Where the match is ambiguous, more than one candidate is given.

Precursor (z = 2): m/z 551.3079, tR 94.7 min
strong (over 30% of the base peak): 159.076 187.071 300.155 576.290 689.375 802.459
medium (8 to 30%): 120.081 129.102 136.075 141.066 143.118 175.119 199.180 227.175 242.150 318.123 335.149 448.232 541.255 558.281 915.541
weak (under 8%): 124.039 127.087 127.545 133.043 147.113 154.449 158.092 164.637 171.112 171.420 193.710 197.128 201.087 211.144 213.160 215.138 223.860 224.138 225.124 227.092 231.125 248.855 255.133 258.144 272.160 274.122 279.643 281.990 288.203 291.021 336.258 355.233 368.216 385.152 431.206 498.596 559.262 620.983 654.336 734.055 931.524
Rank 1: GELLLQLC(cam)R
Match confidence: 99%
PTMs: carbamidomethylation on C8
Chemical formula: C47H84N14O14S
Calculated mass: 1100.6012 Da
Precursor error: +0.0 ppm
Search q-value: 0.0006
Species: Homo sapiens
Measured neutral mass: 1100.601 Da
Explained peaks:
133.043  imm C(cam)
158.092  y(1)-NH3+
159.076  a(2)+
175.119  y(1)+
187.071  b(2)+
199.180  internal LL-CO
227.175  internal LL
242.150  internal LQ
272.160  a(3)+
274.122  internal LC(cam)
300.155  b(3)+
318.123  y(2)-NH3+
335.149  y(2)+
355.233  internal LLQ
431.206  y(3)-NH3+
448.232  y(3)+
558.281  y(4)-H2O+
559.262  y(4)-NH3+
576.290  y(4)+
689.375  y(5)+
802.459  y(6)+
915.541  y(7)+

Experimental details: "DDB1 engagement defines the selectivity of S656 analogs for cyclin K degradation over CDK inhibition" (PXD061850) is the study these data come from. The biological material was derived from Homo sapiens. The study characterises S656, a molecular glue degrader that drives CRL4-dependent degradation of cyclin K, found in a phenotypic screen of primary acute myeloid leukemia specimens. Whole-proteome mass spectrometry compared OCI-AML5 cells treated for 5 hours with 8 µM S656 or DMSO vehicle in biological triplicate. Recorded for this sample: strain: OCI-AML5; material: cells. The digesting enzyme was trypsin. Run on Q Exactive HF, fragmented with HCD.